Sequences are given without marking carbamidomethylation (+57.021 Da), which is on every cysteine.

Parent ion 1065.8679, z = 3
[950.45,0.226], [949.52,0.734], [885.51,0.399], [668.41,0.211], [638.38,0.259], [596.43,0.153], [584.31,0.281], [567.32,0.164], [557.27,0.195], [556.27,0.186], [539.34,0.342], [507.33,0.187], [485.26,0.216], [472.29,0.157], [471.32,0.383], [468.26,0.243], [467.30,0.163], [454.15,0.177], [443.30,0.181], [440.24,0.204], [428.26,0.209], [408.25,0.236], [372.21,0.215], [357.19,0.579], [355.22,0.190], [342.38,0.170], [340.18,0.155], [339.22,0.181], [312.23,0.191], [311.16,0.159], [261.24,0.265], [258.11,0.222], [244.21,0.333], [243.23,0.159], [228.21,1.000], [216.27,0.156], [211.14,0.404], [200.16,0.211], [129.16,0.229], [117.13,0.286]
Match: VQENIEAVNTVLEEIDAHEIPTLMVM(ox)NK (0.80) or VQENIEAVNTVLEEIDAHEIPTLM(ox)VMNK (0.05)
The peaks do not settle the modification site.
Precursor neutral mass: 3194.582 Da
Ions assigned (first sequence): 129.16: y1-18 | 200.16: a2 | 211.14: b2-17 | 228.21: b2 | 243.23: y2-18 | 244.21: y2-17 | 261.24: y2 | 339.22: b3-18 | 357.19: b3 | 408.25: y3 | 443.30: a4 | 471.32: b4 | 472.29: b4 isotope | 507.33: y4 | 567.32: b5-17 | 584.31: b5 | 596.43: y10(2+) | 638.38: y5 | 949.52: y8 | 950.45: y8 isotope

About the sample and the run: The study asks whether mass spectrometry can characterise the proteome of the giant Salmonella phage SPN3US during liquid infection of Salmonella Typhimurium. Cultures were infected with phage or mock-infected with buffer and sampled at several time points after infection. Whole-cell proteins were separated by SDS-PAGE and each lane was cut into slices for LC-MS/MS. Sample details: organism: Salmonella enterica serovar Typhimurium; material: cells; medium: M9CA medium with glucose. Protein digestion was performed with trypsin. The mass spectrometer was Orbitrap Fusion Lumos. Low-resolution MS/MS; allow 0.5 m/z on fragment masses.